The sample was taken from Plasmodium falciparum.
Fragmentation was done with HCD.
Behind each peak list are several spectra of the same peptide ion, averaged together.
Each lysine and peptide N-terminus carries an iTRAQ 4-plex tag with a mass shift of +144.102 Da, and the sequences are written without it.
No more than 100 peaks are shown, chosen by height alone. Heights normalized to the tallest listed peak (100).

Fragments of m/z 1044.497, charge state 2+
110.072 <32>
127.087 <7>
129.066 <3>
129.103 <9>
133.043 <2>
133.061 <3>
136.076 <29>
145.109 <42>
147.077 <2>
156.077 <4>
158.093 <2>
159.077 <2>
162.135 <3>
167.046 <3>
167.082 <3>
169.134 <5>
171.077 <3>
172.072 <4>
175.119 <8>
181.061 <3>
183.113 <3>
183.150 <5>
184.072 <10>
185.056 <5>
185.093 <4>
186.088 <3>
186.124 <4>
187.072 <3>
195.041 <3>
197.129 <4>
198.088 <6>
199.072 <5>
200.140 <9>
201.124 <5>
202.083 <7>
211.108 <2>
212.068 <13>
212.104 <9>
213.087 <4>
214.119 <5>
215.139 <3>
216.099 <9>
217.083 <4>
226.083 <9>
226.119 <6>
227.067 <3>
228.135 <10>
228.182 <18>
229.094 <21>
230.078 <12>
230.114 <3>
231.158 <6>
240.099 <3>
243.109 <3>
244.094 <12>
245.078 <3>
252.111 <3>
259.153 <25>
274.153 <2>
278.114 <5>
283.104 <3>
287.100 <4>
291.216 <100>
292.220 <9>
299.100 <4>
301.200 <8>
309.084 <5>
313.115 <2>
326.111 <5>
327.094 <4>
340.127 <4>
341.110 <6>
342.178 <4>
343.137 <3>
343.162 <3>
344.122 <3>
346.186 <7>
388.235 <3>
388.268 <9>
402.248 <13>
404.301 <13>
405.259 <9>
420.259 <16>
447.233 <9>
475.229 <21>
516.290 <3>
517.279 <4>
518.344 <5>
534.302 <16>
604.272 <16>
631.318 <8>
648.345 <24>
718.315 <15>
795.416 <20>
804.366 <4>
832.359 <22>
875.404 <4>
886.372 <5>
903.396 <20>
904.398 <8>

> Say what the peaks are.
| m/z | ion |
|---|---|
| 136.076 | imm(Y) |
| 145.109 | tag ion |
| 158.093 | internal NA-CO |
| 186.088 | internal NA |
| 199.072 | internal SE-H2O |
| 200.140 | internal NL-CO |
| 216.099 | internal EN-CO |
| 217.083 | internal SE |
| 226.083 | internal EN-H2O |
| 228.135 | internal NL |
| 229.094 | internal NN |
| 231.158 | a1 |
| 244.094 | internal EN |
| 259.153 | b1 |
| 278.114 | internal YN |
| 291.216 | y1 |
| 292.220 | y1 13C |
| 346.186 | b2 |
| 402.248 | y2-H2O |
| 420.259 | y2 |
| 447.233 | a3 |
| 475.229 | b3 |
| 516.290 | y3-H2O |
| 517.279 | y3-NH3 |
| 534.302 | y3 |
| 604.272 | b4 |
| 631.318 | y4-NH3 |
| 648.345 | y4 |
| 718.315 | b5 |
| 795.416 | y5 |
| 804.366 | a6 |
| 832.359 | b6 |
| 875.404 | a7 |
| 886.372 | b7-NH3 |
| 903.396 | b7 |
| 904.398 | b7 13C |

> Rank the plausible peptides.
NSEENNAYNLFNNEK, probability 99%

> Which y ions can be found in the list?
y1, y2, y3, y4 and y5.

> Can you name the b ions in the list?
b1, b2, b3, b4, b5, b6 and b7.

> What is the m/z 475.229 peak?
The peak at m/z 475.229 is assigned to b3, which represents the first 3 residues (NSE), charge 1+.